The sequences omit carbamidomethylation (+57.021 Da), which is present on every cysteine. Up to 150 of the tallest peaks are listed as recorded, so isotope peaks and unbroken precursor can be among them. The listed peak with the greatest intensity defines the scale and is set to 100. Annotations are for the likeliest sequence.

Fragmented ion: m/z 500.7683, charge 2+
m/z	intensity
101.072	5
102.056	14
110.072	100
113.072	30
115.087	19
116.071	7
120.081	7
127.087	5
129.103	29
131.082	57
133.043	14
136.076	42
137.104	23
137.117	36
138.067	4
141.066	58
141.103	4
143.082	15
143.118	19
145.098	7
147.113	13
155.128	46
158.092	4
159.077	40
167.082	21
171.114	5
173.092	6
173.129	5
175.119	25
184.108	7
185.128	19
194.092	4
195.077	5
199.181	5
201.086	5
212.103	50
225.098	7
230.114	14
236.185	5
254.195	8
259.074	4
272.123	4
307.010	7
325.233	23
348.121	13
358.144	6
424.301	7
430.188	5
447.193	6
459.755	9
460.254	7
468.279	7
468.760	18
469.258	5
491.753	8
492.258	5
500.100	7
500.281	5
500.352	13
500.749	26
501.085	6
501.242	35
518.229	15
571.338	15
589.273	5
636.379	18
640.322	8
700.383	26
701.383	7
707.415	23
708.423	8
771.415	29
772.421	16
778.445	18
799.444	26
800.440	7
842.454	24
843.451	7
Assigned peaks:
- 155.128: y1 +K(+8.01)
- 254.195: y2 +V
- 325.233: y3 +A
- 424.301: y4 +V
- 571.338: y5 +M(+15.99)
- 700.383: y6 +E
- 771.415: y7 +A
- 842.454: y8 +A
- 159.077: b2 +GT
- 230.114: b3 +A
- 430.188: b5 +AE
- 137.117: y1-18
- 236.185: y2-18
- 636.379: y6-64
- 707.415: y7-64
- 141.066: b2-18
- 212.103: b3-18
- 131.082: a2
- 491.753: parent-18^2+
- 272.123: int(AAE)
- 348.121: int(AEM(+15.99))
- 447.193: int(AEM(+15.99)V)
- 102.056: imm. E
- 492.258: parent-18^2+ 13C
- 701.383: y6 13C
- 708.423: y7-64 13C
- 772.421: y7 13C
- 843.451: y8 13C
Call: GTAAEM(+15.99)VAVK(+8.01)
Confidence: firm, 99%
Modifications: oxidation on M6 and a heavy SILAC label on K10
Formula: C35[13C]6H73N9[15N]2O15S
Theoretical neutral mass: 999.5150 Da
Intensity explained: 45%
Backbone bonds with an ion: 8 of 9
Protein match: Sec1 family domain-containing protein 1 (SCFD1, Q8WVM8)
Location: 215-224
Precursor neutral mass: 999.522 Da
Order not shown by the fragments: G1-T2

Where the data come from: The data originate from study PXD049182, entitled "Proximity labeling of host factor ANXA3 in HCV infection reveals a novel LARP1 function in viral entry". Experimental condition: organism: Homo sapiens; hepatitis C virus; strain: Huh7.5; material: cell lysate streptavidin pull-down; extract: biotinylated proteins, streptavidin enrichment, in-gel trypsin digest. The enzyme used for digestion was trypsin. The spectra come from Q Exactive, and fragmentation was by HCD.